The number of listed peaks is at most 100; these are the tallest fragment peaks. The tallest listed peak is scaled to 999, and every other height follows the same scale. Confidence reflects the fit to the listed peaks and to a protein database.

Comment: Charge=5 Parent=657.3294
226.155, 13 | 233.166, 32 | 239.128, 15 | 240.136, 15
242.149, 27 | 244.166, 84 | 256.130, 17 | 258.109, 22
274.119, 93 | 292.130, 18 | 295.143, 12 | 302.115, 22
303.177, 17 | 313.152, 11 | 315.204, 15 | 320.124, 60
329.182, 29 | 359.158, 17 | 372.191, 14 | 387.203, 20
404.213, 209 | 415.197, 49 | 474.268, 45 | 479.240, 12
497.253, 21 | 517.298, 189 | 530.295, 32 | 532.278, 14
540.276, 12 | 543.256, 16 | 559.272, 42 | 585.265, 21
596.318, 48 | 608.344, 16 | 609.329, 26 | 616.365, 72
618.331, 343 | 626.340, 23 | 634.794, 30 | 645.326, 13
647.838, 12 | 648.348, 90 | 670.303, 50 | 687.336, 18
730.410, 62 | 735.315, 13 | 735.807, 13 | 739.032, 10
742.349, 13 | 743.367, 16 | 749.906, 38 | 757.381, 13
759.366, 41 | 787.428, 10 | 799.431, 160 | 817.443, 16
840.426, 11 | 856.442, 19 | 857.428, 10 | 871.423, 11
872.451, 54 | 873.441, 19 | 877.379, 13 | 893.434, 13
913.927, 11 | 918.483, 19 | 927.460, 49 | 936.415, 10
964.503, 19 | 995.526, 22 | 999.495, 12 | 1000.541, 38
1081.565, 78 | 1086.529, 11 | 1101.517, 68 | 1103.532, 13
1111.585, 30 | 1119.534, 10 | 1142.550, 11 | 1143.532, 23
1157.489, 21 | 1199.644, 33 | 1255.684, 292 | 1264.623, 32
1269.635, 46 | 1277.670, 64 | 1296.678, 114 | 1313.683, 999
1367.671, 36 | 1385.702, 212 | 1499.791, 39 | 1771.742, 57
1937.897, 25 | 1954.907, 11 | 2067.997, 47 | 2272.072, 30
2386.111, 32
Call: N[Ammonia-loss]GFIQSLKDDPSQSANVLGEAQKLNDSQAPK (65%); or NGFIQ[Ammonia-loss]SLKDDPSQSANVLGEAQKLNDSQAPK (5%)
These differ only in where the modification sits.
Precursor neutral mass: 3281.611 Da
Explained peaks (first sequence):
y_2-H2O	226.16
y_2	244.17
internal-GEA	258.11
a_3	274.12
internal-PSQ-H2O	295.14
b_3	302.12
internal-PSQ	313.15
y_3	315.20
internal-IQS	329.18
internal-KDD	359.16
internal-SANV	372.19
a_4	387.20
b_4	415.20
y_5	530.30
b_5	543.26
internal-PSQSAN	585.27
b_12-NH3(2+)	634.79
y_6	645.33
y_7-NH3	742.35
b_7	743.37
y_14(2+)	749.91
y_7	759.37
y_15(2+)	799.43
y_16(2+)	856.44
y_8	872.45
y_9	1000.54
b_10	1101.52
y_10-NH3	1111.59
y_11	1199.64
y_13-H2O	1367.67
y_13	1385.70
b_19-NH3	1937.90
y_20-NH3	2068.00

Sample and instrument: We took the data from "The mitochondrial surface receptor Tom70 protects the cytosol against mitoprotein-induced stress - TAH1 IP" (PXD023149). In terms of species, the sample is from Saccharomyces cerevisiae. Experimental condition: material: cell lysate; extract: GFP-Trap immunoprecipitate. Peptides were generated by digestion with trypsin. What were the spectra measured on? Q Exactive HF. Peaks come from MaxQuant's processed lists, in which most multiply charged fragments are given as 1+.